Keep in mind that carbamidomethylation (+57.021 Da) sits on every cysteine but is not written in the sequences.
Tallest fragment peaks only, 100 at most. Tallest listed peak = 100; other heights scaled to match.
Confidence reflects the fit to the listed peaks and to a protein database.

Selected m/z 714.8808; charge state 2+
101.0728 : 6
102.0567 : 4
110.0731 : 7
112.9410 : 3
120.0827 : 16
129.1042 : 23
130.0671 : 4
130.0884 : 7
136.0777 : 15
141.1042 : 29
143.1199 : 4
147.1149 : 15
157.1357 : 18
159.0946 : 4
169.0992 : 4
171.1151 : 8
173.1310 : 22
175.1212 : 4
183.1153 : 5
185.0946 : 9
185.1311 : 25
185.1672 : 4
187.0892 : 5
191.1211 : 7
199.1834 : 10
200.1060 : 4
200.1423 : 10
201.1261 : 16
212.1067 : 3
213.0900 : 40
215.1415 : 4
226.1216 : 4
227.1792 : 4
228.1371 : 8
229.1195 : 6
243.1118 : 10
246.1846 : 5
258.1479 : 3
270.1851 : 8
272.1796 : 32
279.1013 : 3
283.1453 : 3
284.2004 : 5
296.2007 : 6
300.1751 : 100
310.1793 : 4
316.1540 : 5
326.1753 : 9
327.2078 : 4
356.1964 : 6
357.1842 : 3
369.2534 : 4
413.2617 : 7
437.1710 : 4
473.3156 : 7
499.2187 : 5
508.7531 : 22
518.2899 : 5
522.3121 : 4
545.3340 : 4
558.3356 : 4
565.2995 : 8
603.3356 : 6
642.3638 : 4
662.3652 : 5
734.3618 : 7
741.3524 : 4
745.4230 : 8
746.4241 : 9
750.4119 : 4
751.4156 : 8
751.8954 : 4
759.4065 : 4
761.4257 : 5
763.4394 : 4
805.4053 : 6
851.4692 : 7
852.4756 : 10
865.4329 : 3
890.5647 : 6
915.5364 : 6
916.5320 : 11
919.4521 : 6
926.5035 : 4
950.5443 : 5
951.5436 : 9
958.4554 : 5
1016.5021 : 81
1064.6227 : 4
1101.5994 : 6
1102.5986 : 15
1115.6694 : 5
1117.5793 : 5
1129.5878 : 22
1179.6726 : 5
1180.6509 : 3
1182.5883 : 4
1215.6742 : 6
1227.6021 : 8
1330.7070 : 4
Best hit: IWLPNATDIEEK
P(correct): 99%
Modified residues: none | Explained intensity: 38% | Protein match: Alpha-ketoacid dehydrogenase subunit beta (CKN69_11245, A0A2R8A1G3) | Location: 307-318 | Species: Carnobacterium divergens | Precursor neutral mass: 1427.747 Da | Order not fixed by the main ion series: I1-W2, T7-D8, I9-E11
Annotated peaks: 300.1751 = b2, 1016.5021 = y9, 272.1796 = a2, 129.1042 = y1-H2O, 1129.5878 = y10, 508.7531 = y9^2, 147.1149 = y1, 565.2995 = y10^2, 130.0884 = y1-NH3, 413.2617 = b3, 734.3618 = y6, 919.4521 = y8, 805.4053 = y7, 518.2899 = y4, 499.2187 = int(PNATD), 159.0946 = imm W, 102.0567 = imm E, 258.1479 = y2-H2O, 283.1453 = int(PNA)

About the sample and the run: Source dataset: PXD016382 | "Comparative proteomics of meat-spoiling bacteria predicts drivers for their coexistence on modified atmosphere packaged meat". Conditions of this sample: material: bacterial cells; medium: meat simulation medium; time: exponential growth phase. The protein sample was treated with trypsin for digestion. Setup: Q Exactive HF-X, HCD.